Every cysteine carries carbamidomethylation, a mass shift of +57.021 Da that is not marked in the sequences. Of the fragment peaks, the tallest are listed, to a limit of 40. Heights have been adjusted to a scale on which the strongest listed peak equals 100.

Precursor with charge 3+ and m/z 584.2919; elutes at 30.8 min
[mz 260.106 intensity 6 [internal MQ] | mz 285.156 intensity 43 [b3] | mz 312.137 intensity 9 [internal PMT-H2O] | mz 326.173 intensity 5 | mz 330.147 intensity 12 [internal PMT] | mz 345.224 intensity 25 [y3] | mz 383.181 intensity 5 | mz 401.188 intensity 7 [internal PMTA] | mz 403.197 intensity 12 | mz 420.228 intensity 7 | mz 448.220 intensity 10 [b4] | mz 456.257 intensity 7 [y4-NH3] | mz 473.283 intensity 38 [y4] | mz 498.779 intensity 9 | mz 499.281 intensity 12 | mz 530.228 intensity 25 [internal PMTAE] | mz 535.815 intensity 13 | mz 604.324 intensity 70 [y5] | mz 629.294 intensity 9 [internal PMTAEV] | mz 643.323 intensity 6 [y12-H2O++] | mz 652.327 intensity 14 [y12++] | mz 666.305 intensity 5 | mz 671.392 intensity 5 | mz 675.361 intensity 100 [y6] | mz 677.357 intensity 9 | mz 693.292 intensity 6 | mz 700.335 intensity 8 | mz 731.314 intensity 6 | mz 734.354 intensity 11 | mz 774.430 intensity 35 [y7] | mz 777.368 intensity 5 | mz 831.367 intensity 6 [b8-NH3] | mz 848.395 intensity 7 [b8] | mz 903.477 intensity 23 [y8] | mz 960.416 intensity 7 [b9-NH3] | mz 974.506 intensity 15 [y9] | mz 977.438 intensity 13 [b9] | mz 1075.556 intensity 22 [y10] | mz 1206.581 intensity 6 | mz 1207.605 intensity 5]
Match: ANVYPMTAEVAMQLGR
Probability: 99%
Modifications: none
Monoisotopic mass: 1749.8542 Da
Share of listed intensity explained: 80%
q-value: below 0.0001
From protein: Phosphoglucosamine mutase (glmM, Q1D498)

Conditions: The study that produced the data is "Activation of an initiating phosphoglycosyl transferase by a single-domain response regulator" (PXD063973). The specimen is from Myxococcus xanthus DK 1622. Sample details: strain: DK1622 background; material: cells. Enzyme: trypsin. Instrument and fragmentation method: Orbitrap Exploris 480, HCD.